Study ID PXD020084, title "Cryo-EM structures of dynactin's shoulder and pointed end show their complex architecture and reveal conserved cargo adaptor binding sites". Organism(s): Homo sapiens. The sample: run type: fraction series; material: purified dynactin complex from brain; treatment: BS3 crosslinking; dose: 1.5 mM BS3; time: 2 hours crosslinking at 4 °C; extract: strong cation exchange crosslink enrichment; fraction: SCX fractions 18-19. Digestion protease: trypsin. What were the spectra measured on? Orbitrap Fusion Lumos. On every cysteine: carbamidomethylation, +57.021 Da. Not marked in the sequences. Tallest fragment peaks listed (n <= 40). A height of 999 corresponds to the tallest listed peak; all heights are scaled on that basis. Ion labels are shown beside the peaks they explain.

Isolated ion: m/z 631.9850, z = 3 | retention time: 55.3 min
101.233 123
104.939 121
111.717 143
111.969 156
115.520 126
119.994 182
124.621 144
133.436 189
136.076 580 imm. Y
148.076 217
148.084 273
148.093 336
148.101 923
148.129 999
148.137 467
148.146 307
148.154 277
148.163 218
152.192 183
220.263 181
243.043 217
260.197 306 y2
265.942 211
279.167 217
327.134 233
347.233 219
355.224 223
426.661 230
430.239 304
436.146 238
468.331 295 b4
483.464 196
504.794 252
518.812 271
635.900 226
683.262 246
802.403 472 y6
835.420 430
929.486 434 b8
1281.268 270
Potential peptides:
* RVLVMTNDYYYTDIK	very likely
Theoretical neutral mass: 1892.9342 Da
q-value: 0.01
Organism: Homo sapiens
Stretches of unproven order: R1-V4, M5-D8, Y10-D13, I14-K15